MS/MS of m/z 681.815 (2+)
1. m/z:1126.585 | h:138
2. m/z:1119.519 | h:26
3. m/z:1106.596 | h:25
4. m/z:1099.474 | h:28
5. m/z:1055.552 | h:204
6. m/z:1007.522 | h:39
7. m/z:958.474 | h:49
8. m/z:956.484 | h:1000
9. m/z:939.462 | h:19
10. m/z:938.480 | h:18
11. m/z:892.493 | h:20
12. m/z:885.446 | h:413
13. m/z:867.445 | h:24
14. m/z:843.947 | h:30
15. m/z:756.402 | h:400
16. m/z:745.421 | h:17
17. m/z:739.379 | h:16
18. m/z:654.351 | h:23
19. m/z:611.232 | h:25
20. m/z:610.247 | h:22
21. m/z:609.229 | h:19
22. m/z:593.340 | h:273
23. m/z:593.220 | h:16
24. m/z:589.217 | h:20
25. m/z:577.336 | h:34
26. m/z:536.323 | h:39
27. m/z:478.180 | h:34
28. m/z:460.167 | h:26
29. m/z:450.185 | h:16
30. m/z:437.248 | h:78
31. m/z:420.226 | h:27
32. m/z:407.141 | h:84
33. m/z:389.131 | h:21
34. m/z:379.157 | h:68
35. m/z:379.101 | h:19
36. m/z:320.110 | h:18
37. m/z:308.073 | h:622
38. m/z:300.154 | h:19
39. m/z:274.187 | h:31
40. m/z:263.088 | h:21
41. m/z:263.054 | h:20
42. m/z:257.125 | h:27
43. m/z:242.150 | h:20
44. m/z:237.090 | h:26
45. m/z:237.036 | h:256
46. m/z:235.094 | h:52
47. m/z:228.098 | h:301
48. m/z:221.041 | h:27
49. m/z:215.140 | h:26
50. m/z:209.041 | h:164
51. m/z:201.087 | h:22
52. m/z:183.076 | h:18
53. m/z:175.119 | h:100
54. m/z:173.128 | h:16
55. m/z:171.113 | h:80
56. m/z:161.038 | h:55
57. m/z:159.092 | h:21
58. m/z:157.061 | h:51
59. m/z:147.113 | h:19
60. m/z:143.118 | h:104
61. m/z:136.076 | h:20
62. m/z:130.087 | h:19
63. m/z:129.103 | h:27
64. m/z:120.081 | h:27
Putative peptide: SC[+45.9877]AVAEYGVYVR - 99%
Modified residues: methylthio (MMTS) blocking on C2
Calculated mass: 1361.6108 Da
Share of listed intensity explained: 78%
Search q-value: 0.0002
Protein match: Haptoglobin (Hp, P06866)
Species: Rattus norvegicus
Order not fixed by the main ion series: S1-C2
Fragment assignments:
y8+ 956.484
b3+ 308.073
y7+ 885.446
y6+ 756.402
y5+ 593.340
b2+ 237.036
y9+ 1055.552
a2+ 209.041
y10+ 1126.585
internal-AV-CO 143.118
y1+ 175.119
b4+ 407.141
internal-AV 171.113
y3+ 437.248
y4+ 536.323
b5+ 478.180
y2+ 274.187
internal-C[+45.9877]A 221.041
y3-NH3+ 420.226
b5-H2O+ 460.167
internal-AE 201.087
b4-H2O+ 389.131
internal-AVA 242.150
b6-H2O+ 589.217
imm. Y 136.076
y8-NH3+ 939.462
internal-VAE 300.154
internal-C[+45.9877]AV 320.110
y8-H2O+ 938.480
internal-AE-H2O 183.076
a5+ 450.185
y6-NH3+ 739.379

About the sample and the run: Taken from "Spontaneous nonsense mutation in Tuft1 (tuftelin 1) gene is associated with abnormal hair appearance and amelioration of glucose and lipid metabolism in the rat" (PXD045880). Sample organism: Rattus norvegicus. Liver powder solubilised in 1% SDS, reduced with TCEP, alkylated with MMTS, SP4 cleanup, Lys-C/trypsin digestion, C18 desalting; 50 cm C18 nanoLC, 120 min gradient, Orbitrap Exploris 480 DDA with FAIMS (-40/-60 V). Sample conditions: strain: BXH6 recombinant inbred; material: liver; genotype: Tuft1 nonsense mutant. The sample was digested using trypsin. MS2 spectra: HCD, acquired on Orbitrap Exploris 480.